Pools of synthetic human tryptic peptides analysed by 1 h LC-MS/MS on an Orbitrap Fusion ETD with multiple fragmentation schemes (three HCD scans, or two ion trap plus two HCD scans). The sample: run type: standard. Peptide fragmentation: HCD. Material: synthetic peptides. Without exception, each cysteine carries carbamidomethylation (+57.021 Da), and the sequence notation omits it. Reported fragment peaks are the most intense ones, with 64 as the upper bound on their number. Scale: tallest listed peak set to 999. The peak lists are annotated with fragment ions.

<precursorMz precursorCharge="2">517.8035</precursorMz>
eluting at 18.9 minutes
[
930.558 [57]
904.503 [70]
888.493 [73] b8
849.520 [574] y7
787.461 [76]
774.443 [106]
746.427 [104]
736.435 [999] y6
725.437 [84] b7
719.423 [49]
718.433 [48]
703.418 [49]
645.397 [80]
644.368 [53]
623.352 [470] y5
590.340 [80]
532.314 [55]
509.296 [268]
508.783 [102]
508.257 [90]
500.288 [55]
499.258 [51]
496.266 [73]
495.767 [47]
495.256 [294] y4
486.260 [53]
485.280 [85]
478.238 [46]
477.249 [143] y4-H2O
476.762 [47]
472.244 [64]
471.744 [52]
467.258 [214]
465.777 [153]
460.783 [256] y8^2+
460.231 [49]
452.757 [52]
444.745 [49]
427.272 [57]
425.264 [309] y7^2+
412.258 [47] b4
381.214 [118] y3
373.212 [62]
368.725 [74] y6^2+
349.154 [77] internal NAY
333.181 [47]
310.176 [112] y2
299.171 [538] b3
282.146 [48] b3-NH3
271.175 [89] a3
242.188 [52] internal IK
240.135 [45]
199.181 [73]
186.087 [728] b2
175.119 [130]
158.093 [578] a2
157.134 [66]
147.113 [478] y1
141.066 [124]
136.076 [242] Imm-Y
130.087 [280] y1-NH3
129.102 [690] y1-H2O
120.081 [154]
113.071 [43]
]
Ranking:
#1 NAIIKNAYK | 99%
PTMs: none
Theoretical neutral mass: 1033.5920 Da
Share of listed intensity explained: 70%
Bonds covered: 8 of 8
Measured neutral mass: 1033.592 Da
Order taken from the database: none